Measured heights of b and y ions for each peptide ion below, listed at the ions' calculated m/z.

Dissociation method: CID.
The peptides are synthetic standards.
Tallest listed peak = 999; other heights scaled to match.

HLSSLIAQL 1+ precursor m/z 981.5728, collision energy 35
331.198 9 y3
338.182 28 b3
425.214 22 b4
444.282 12 y4
538.298 226 b5
557.366 15 y5
644.398 18 y6
651.382 673 b6
722.420 580 b7
731.430 45 y7
844.514 22 y8
850.478 999 b8

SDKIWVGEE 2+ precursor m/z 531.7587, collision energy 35
203.066 67 b2
277.103 169 y2
331.161 178 b3
334.124 373 y3
365.200 714 b6²⁺
433.193 751 y4
444.245 501 b4
458.232 364 b8²⁺
488.243 242 y8²⁺
619.272 366 y5
630.325 662 b5
729.393 999 b6
732.356 274 y6
786.414 179 b7
860.451 137 y7
915.457 493 b8
975.478 4 y8

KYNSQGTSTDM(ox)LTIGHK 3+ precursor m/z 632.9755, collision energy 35
247.124 23 b4²⁺
278.166 37 y5²⁺
284.172 46 y2
292.166 30 b2
311.153 35 b5²⁺
334.708 53 y6²⁺
339.664 11 b6²⁺
341.193 178 y3
390.188 34 b7²⁺
406.208 54 b3
408.226 291 y7²⁺
433.704 30 b8²⁺
454.277 214 y4
465.739 136 y8²⁺
484.228 62 b9²⁺
493.241 48 b4
516.263 169 y9²⁺
541.741 124 b10²⁺
555.325 406 y5
610.303 148 y11²⁺
615.259 972 b11²⁺
621.299 895 b5
638.814 18 y12²⁺
668.409 222 y6
671.801 28 b12²⁺
678.321 99 b6
702.843 20 y13²⁺
722.325 90 b13²⁺
746.359 39 y14²⁺
779.368 179 b7
803.380 257 y15²⁺
807.377 92 b15²⁺
815.444 173 y7
866.400 178 b8
875.907 453 b16²⁺
884.912 999 y16²⁺
930.471 126 y8
967.448 78 b9
1031.519 81 y9
1082.475 136 b10
1118.551 86 y10
1219.599 4 y11
1229.510 43 b11
1276.620 19 y12
1342.594 7 b12
1491.711 1 y14
1605.754 2 y15
1613.748 12 b15

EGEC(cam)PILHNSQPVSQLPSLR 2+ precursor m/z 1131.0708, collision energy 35
472.288 365 y4
476.145 25 b4
569.253 2 b10²⁺
573.197 8 b5
585.372 146 y5
606.341 3 y11²⁺
633.283 8 b11²⁺
663.362 4 y12²⁺
686.281 52 b6
713.430 49 y6
731.892 92 y13²⁺
788.434 76 y14²⁺
799.365 66 b7
800.462 325 y7
838.888 5 b15²⁺
893.502 338 y16²⁺
899.531 45 y8
936.424 328 b8
973.517 249 y17²⁺
987.473 10 b18²⁺
996.584 999 y9
1044.015 13 b19²⁺
1050.467 152 b9
1066.549 320 y19²⁺
1124.642 6 y10
1137.499 11 b10
1211.674 333 y11
1265.558 319 b11
1325.717 658 y12
1461.679 105 b13
1462.776 889 y13
1548.711 19 b14
1575.860 345 y14
1676.770 77 b15
1688.944 5 y15
1785.997 56 y16
1789.854 198 b16
1886.906 13 b17
1946.028 1 y17
1973.939 5 b18

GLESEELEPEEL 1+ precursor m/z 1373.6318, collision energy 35
387.187 3 b4
390.187 1 y3
487.240 116 y4
516.230 18 b5
616.282 59 y5
645.273 51 b6
729.367 46 y6
758.357 131 b7
858.409 18 y7
887.399 999 b8
984.452 23 b9
987.452 8 y8
1074.484 12 y9
1113.495 101 b10
1203.526 8 y10
1242.537 383 b11
1316.610 1 y11

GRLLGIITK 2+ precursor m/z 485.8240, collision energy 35
147.113 69 y1
214.130 36 b2
220.653 1 b4²⁺
237.668 1 y4²⁺
248.160 362 y2
249.163 31 b5²⁺
266.179 1 y5²⁺
305.705 10 b6²⁺
322.721 1 y6²⁺
327.214 16 b3
361.245 142 y3
362.247 34 b7²⁺
379.263 1 y7²⁺
412.771 158 b8²⁺
440.298 58 b4
457.313 10 y8²⁺
474.329 11 y4
497.319 37 b5
531.350 77 y5
610.404 478 b6
644.434 45 y6
723.488 999 b7
757.518 92 y7
824.535 380 b8

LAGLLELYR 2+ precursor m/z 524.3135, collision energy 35
175.119 35 y1
185.128 139 b2
242.150 155 b3
338.182 183 y2
347.200 29 y5²⁺
355.234 252 b4
432.253 42 y7²⁺
451.266 170 y3
468.318 274 b5
580.309 580 y4
597.361 89 b6
693.393 999 y5
710.445 104 b7
806.477 69 y6
863.499 846 y7
873.508 54 b8
934.536 112 y8

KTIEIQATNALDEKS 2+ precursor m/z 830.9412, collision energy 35
234.145 12 y2
343.234 53 b3
363.187 263 y3
439.217 31 y8²⁺
443.256 7 b8²⁺
472.277 113 b4
474.735 2 y9²⁺
478.214 228 y4
500.277 8 b9²⁺
535.796 60 b10²⁺
585.361 430 b5
591.298 166 y5
592.338 41 b11²⁺
595.307 15 y11²⁺
649.851 31 b12²⁺
659.828 10 y12²⁺
662.336 188 y6
713.419 379 b6
714.372 157 b13²⁺
716.370 20 y13²⁺
766.894 119 y14²⁺
776.378 220 y7
778.420 317 b14²⁺
784.456 322 b7
877.426 423 y8
885.504 227 b8
948.463 637 y9
999.547 156 b9
1070.584 346 b10
1076.522 592 y10
1183.668 663 b11
1189.606 491 y11
1298.695 999 b12
1318.649 294 y12
1427.738 754 b13
1431.733 225 y13
1532.780 257 y14

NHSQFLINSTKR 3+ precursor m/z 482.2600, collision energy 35
152.111 1 y2²⁺
170.074 1 b3²⁺
175.119 37 y1
234.104 8 b4²⁺
246.150 25 y4²⁺
252.109 177 b2
303.172 124 y5²⁺
303.214 124 y2
307.638 10 b5²⁺
339.141 17 b3
359.714 114 y6²⁺
364.180 74 b6²⁺
404.262 63 y3
416.256 54 y7²⁺
420.722 27 b7²⁺
467.200 74 b4
477.743 15 b8²⁺
489.790 26 y8²⁺
491.294 161 y4
521.259 11 b9²⁺
553.819 127 y9²⁺
597.336 999 y10²⁺
605.337 564 y5
614.268 218 b5
635.831 11 b11²⁺
665.865 25 y11²⁺
718.421 198 y6
727.352 281 b6
831.505 25 y7
840.436 48 b7
954.479 7 b8
978.573 11 y8
1041.511 1 b9
1106.632 2 y9
1142.559 1 b10

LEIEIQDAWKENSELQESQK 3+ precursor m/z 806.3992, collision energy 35
243.134 160 b2
246.127 5 y4²⁺
275.171 5 y2
310.156 12 y5²⁺
356.218 116 b3
362.203 86 y3
366.698 8 y6²⁺
474.735 27 y8²⁺
485.261 168 b4
491.246 166 y4
531.757 27 y9²⁺
596.278 46 y10²⁺
598.345 145 b5
613.824 62 b10²⁺
619.305 249 y5
660.326 340 y11²⁺
678.346 136 b11²⁺
726.403 263 b6
732.389 385 y6
735.367 208 b12²⁺
753.365 243 y12²⁺
778.883 170 b13²⁺
788.884 362 y13²⁺
841.430 67 b7
843.404 221 b14²⁺
846.397 307 y14²⁺
861.431 205 y7
899.947 78 b15²⁺
910.427 652 y15²⁺
912.467 101 b8
948.463 247 y8
963.976 242 b16²⁺
966.969 789 y16²⁺
1028.497 184 b17²⁺
1031.490 999 y17²⁺
1062.506 89 y9
1072.013 72 b18²⁺
1098.547 179 b9
1136.042 101 b19²⁺
1191.549 63 y10
1226.642 30 b10
1319.644 8 y11
1355.684 55 b11
1469.727 14 b12
1505.723 3 y12
1556.759 12 b13
1576.760 6 y13
1685.802 10 b14
1798.886 5 b15